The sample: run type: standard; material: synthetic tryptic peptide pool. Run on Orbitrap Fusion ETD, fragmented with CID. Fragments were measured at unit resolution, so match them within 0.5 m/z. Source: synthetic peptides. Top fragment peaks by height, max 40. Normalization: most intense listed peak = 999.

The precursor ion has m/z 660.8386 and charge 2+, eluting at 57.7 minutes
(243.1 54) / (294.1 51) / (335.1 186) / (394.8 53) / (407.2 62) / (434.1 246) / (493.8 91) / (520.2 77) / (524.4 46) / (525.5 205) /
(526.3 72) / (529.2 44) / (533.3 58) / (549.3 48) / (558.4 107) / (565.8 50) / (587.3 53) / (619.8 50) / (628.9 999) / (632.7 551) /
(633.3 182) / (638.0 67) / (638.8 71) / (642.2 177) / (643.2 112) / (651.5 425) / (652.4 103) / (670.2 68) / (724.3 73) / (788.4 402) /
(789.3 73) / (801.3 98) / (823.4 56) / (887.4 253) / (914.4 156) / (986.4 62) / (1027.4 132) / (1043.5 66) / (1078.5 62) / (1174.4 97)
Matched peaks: 788.4 is y(6), 887.4 is y(7), 434.1 is b(3), 335.1 is b(2), 633.3 is y(5)-18, 642.2 is a(5), 914.4 is b(7), 1027.4 is b(8), 558.4 is y(9)^2, 801.3 is b(6), 1174.4 is b(9), 493.8 is y(8)^2, 520.2 is y(4), 789.3 is y(6) 13C, 670.2 is b(5), 407.2 is y(3), 986.4 is y(8), 533.3 is b(4), 394.8 is y(6)^2, 294.1 is y(2), 549.3 is y(9)-18^2
Best hit: [+42.0106]-YEVVHMLLM[+15.9949]K
Est. probability: 90%
PTMs: acetylation on the N-terminus and oxidation on M9
Precursor mass error: +0.7 ppm